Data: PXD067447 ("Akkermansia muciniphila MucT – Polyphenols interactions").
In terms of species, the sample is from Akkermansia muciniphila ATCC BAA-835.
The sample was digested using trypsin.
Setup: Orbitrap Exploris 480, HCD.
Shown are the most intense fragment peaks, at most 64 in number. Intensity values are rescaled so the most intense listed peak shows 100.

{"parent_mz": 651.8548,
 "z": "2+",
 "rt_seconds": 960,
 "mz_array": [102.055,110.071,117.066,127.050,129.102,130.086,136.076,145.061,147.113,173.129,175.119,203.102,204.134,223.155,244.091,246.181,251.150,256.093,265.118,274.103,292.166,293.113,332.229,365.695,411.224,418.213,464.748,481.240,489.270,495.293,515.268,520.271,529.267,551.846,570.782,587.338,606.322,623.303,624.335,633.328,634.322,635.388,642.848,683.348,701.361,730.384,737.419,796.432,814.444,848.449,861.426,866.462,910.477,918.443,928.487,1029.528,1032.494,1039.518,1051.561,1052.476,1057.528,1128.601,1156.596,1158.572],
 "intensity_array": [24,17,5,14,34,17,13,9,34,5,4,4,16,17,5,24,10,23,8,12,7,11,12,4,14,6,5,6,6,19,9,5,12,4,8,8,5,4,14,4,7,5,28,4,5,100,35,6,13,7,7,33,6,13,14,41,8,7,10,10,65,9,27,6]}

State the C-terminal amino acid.
K, lysine.

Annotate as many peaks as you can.
y1 147.113, y2 246.181, y4 489.270, y10++ 587.338, b6 701.361, b7 814.444, b8 928.487, b8++ 464.748, b9 1057.528, b9++ 529.267, b10 1156.596, y1-H2O 129.102, y1-NH3 130.086, b6-H2O 683.348, b7-H2O 796.432, b8-H2O 910.477, b9-H2O 1039.518, b9-H2O++ 520.271, a1 102.055, a2 203.102, a9 1029.528, a10 1128.601, p-H2O++ 642.848

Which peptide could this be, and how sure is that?
ETSNRILNEVK, probability 99%

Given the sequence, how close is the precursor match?
m/z calculated: 651.8542. Resulting error: +0.9 ppm.

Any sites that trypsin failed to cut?
1, namely after R5.